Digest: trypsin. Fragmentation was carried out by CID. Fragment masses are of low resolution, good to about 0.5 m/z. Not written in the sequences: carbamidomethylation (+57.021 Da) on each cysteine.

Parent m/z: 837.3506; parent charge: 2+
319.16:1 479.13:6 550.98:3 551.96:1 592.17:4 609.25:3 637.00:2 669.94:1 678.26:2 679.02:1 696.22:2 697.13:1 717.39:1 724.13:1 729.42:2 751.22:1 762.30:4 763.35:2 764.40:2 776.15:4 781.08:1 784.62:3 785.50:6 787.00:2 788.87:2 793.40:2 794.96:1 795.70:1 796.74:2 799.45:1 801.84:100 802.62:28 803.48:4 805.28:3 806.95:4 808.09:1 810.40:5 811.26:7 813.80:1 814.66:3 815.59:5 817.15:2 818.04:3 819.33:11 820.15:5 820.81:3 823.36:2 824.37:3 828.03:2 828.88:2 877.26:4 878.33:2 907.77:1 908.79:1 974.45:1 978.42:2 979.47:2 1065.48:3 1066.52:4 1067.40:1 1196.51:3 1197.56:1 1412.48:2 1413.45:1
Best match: TDTCMSTN(deam)GLLCSGR
Match confidence: favoured, 80%
Interpreted peaks:
479.13: y4
592.17: y5
609.25: b5
696.22: b6
697.13: b6+i
729.42: y13^2
762.30: y7
763.35: y7+i
787.00: y14^2
877.26: y8
878.33: y8+i
978.42: y9
1065.48: y10
1196.51: y11
1197.56: y11+i